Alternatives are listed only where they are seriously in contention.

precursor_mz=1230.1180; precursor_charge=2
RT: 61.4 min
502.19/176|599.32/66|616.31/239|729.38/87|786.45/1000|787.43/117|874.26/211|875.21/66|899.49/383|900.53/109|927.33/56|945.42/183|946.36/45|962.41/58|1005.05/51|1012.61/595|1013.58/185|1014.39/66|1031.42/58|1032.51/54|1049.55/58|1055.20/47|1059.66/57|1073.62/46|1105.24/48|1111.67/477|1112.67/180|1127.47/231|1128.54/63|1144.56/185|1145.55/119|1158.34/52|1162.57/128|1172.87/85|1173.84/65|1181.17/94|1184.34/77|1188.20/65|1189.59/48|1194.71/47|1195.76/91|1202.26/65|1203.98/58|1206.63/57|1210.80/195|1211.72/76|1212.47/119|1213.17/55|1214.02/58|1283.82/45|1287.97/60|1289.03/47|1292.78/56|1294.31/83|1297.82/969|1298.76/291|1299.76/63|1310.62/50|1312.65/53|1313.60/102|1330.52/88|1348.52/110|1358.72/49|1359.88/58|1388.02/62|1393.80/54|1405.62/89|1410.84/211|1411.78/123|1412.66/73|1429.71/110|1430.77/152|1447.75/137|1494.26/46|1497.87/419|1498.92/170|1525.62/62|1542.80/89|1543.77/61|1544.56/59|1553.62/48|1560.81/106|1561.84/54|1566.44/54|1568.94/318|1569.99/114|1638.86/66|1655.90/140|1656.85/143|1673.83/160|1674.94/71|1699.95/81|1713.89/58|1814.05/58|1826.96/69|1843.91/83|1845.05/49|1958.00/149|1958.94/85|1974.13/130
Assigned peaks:
- 502.19: y4
- 616.31: y5 +N
- 729.38: y6 +L
- 786.45: y7 +G
- 899.49: y8 +L
- 1012.61: y9 +L
- 1111.67: y10 +V
- 1210.80: y11 +V
- 1297.82: y12 +S
- 1410.84: y13 +I
- 1497.87: y14 +S
- 1568.94: y15 +A
- 1699.95: y16 +M
- 1814.05: y17 +N
- 1974.13: y18 +C[Carbamidomethyl]
- 962.41: b8
- 1049.55: b9 +S
- 1162.57: b10 +I
- 1348.52: b12 +SV
- 1447.75: b13 +V
- 1560.81: b14 +L
- 1673.83: b15 +L
- 1843.91: b17 +GL
- 1958.00: b18 +N
- 599.32: y5-NH3
- 1393.80: y13-NH3
- 874.26: b7-NH3
- 945.42: b8-NH3
- 1031.42: b9-H2O
- 1144.56: b10-H2O
- 1330.52: b12-H2O
- 1429.71: b13-H2O
- 1542.80: b14-H2O
- 1655.90: b15-H2O
- 1713.89: b16-NH3
- 1826.96: b17-NH3
- 787.43: y7 isotope
- 875.21: b7-NH3 isotope
- 900.53: y8 isotope
- 946.36: b8-NH3 isotope
- 1013.58: y9 isotope
- 1112.67: y10 isotope
- 1211.72: y11 isotope
- 1298.76: y12 isotope
- 1411.78: y13 isotope
- 1498.92: y14 isotope
- 1561.84: b14 isotope
- 1569.99: y15 isotope
- 1674.94: b15 isotope
- 1845.05: b17 isotope
- 1958.94: b18 isotope
Peptide: QDEIC[Carbamidomethyl]NMASISVVLLGLNPETR, 99%
Modified residues: carbamidomethylation on C5; Elemental formula: C103H175N29O36S2; Theoretical neutral mass: 2458.2196 Da; Matched intensity: 73%; Bonds covered: 15 of 21; Neutral mass: 2458.221 Da; Stretches of unproven order: Q1-I4, P19-R22

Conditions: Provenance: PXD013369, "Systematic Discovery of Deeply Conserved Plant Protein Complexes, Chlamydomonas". Sample species: Chlamydomonas reinhardtii. For digestion, trypsin was used. Spectra were acquired by CID fragmentation. Expect fragment mass errors of up to 0.5 m/z.